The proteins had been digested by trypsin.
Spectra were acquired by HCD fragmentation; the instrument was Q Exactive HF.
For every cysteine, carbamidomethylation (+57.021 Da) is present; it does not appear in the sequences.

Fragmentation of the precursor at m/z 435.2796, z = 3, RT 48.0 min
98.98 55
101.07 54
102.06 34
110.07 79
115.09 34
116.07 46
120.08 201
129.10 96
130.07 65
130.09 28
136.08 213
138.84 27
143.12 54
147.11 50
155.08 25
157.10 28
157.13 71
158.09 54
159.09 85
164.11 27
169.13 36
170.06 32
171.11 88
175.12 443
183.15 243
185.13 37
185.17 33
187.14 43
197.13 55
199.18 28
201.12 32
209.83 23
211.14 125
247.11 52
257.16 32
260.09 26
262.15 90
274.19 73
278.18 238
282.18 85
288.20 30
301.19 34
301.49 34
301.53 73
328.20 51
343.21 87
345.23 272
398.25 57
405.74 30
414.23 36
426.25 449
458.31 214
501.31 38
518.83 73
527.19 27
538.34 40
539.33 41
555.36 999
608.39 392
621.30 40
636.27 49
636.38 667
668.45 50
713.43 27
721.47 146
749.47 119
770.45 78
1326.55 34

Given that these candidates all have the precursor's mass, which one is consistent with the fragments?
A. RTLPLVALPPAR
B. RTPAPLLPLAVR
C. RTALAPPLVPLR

Answer B: RTPAPLLPLAVR. Matched b and y ion counts: 2 for A, 11 for B and 3 for C.

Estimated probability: 0.99
Fragment ions: 143.12 = int AV-CO | 157.13 = int LA-CO | 158.09 = y(1)-NH3 | 171.11 = int AV | 175.12 = y(1) | 183.15 = int PL-CO | 185.13 = int LA | 211.14 = int PL | 257.16 = y(2)-NH3 | 262.15 = b(5)++ | 274.19 = y(2) | 278.18 = y(5)++ | 282.18 = int APL | 328.20 = y(3)-NH3 | 345.23 = y(3) | 398.25 = a(4) | 426.25 = b(4) | 458.31 = y(4) | 555.36 = y(5) | 608.39 = a(6) | 636.38 = b(6) | 668.45 = y(6) | 721.47 = a(7) | 749.47 = b(7)